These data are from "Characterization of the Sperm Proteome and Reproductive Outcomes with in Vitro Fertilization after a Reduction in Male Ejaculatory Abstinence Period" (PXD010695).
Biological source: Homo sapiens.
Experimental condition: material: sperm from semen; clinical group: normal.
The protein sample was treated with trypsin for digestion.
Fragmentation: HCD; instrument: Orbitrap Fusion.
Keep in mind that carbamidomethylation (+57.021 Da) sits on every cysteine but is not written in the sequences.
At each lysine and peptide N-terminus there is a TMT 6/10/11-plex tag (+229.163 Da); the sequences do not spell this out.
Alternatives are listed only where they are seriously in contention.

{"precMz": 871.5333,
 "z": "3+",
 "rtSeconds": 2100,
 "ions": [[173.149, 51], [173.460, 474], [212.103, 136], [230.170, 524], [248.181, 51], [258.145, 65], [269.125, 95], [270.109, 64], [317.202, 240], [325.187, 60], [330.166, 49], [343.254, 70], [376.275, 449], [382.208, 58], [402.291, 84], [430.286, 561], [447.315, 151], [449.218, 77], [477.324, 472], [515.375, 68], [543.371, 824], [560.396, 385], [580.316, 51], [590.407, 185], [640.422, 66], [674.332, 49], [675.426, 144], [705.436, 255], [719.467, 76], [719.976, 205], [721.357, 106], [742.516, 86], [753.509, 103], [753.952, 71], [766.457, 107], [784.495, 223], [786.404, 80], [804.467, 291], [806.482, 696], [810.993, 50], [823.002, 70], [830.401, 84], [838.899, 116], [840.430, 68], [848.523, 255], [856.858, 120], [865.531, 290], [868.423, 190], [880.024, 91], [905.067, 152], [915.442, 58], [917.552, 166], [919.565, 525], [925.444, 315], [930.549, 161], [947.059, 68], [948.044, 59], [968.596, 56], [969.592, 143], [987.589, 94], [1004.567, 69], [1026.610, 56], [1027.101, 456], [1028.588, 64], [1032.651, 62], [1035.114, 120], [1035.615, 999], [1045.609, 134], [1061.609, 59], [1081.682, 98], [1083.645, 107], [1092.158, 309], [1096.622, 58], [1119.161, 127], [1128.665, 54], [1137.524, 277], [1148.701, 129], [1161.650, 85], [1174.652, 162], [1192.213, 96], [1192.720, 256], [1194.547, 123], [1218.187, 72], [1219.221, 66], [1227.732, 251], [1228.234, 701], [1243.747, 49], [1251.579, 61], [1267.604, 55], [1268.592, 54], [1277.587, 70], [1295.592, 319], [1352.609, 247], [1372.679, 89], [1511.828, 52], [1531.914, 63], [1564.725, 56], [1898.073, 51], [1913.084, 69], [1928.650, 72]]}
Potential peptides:
1. SILPITNIKEQIEDLAK (prob. 99%)
Molecular formula: C110[13C]12H209N24[15N]3O34
Error: +0.5 ppm
Cleavages seen: 16 of 16
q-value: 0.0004
Organism: Homo sapiens
Order not fixed by the main ion series: none
Fragment ions:
376.275	y_1
447.315	y_2
560.396	y_3
675.426	y_4
804.467	y_5
917.552	y_6
1045.609	y_7
1174.652	y_8
1531.914	y_9
766.457	y_9^2
823.002	y_10^2
880.024	y_11^2
930.549	y_12^2
1035.615	y_14^2
1092.158	y_15^2
1148.701	y_16^2
317.202	b_1
430.286	b_2
543.371	b_3
640.422	b_4
753.509	b_5
968.596	b_7
1081.682	b_8
719.976	b_9^2
784.495	b_10^2
848.523	b_11^2
905.067	b_12^2
969.592	b_13^2
1027.101	b_14^2
1083.645	b_15^2
1119.161	b_16^2
1028.588	y_7-NH3
1026.610	y_14-H2O^2
402.291	a_2
515.375	a_3
865.531	parent-H2O^3
230.170	tag ion